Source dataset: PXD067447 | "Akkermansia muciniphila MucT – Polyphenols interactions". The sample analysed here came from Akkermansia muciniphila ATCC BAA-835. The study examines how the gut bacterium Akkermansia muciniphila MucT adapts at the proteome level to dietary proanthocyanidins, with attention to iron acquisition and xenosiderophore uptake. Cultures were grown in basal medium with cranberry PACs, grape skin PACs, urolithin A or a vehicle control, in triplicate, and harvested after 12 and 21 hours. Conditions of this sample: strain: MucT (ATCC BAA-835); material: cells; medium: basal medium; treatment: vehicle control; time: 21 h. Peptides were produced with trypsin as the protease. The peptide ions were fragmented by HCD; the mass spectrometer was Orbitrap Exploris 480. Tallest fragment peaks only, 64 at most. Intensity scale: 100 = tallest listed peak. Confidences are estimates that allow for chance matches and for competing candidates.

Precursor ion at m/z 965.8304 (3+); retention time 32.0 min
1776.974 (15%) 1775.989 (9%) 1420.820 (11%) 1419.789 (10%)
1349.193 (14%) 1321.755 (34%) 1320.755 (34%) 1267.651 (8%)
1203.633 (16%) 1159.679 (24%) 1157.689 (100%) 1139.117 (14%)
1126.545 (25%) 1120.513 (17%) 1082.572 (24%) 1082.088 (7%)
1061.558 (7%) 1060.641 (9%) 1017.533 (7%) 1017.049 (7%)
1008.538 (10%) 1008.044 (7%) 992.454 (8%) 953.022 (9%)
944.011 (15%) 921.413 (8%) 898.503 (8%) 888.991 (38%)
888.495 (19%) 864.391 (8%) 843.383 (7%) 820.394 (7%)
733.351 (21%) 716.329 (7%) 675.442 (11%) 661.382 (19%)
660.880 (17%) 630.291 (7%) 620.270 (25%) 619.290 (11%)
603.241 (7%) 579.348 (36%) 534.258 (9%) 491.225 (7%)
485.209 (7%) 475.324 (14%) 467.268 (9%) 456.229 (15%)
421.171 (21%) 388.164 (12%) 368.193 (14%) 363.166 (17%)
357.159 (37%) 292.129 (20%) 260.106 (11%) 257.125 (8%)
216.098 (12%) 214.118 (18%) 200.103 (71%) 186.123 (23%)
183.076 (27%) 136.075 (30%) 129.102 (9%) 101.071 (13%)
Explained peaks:
m/z 475.324: y4
m/z 675.442: y6 +TV
m/z 1060.641: y10
m/z 1157.689: y11 +P
m/z 579.348: y11(2+)
m/z 1320.755: y12 +Y
m/z 660.880: y12(2+)
m/z 1775.989: y16
m/z 888.495: y16(2+)
m/z 200.103: b2 +AQ
m/z 363.166: b3 +Y
m/z 491.225: b4 +Q
m/z 620.270: b5 +E
m/z 733.351: b6 +I
m/z 864.391: b7 +M
m/z 992.454: b8 +Q
m/z 1120.513: b9 +Q
m/z 129.102: y1-18
m/z 944.011: y17-17(2+)
m/z 1008.044: y18-17(2+)
m/z 183.076: b2-17
m/z 603.241: b5-17
m/z 716.329: b6-17
m/z 216.098: int. SQ
m/z 257.125: int. QQ
m/z 260.106: int. MQ
m/z 292.129: int. QY
m/z 357.159: int. QPM
m/z 388.164: int. MQQ
m/z 421.171: int. YQE
m/z 456.229: int. PMQV
m/z 534.258: int. YQEI
m/z 619.290: int. PMQVY
m/z 101.071: Imm-Q
m/z 136.075: Imm-Y
m/z 661.382: y12(2+) iso1
m/z 888.991: y16(2+) iso1
m/z 1008.538: y18-17(2+) iso1
m/z 1321.755: y12 iso1
Match: AQYQEIMQQPMQVYPGSQLTVSKIK
Probability: 0.99
Monoisotopic mass: 2894.4670 Da; Explained intensity: 72%; Taxon: Akkermansia muciniphila; Measured neutral mass: 2894.469 Da